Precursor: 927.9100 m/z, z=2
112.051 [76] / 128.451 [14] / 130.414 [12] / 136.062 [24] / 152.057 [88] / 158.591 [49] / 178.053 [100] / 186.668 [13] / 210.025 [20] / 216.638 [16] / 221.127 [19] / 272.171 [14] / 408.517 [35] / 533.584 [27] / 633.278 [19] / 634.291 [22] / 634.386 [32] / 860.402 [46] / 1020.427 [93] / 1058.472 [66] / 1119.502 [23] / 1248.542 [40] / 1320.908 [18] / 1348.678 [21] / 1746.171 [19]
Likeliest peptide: TFTEQEVC(cam)NIC(cam)SNPR (good, 90%)
Mods: carbamidomethylation on C8 and carbamidomethylation on C11; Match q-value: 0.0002; Taxon: Escherichia coli; Order not shown by the fragments: T1-Q5, N9-I10, C11-N13, P14-R15
Assignments: {"y8": 1020.427, "y7": 860.402, "y10": 1248.542, "y9": 1119.502, "a2": 221.127, "y5": 633.278, "y2": 272.171}

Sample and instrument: Derived from Escherichia coli. Experimental condition: strain: chi1488 (minicell-producing); material: minicells (cell poles); extract: anti-GFP pull-down of MS2-GFP-bound RNA, on-bead tryptic digest. Proteins were digested with trypsin. Instrument = Q Exactive Plus. Fragment peaks have been charge-reduced to 1+ wherever their charge could be determined.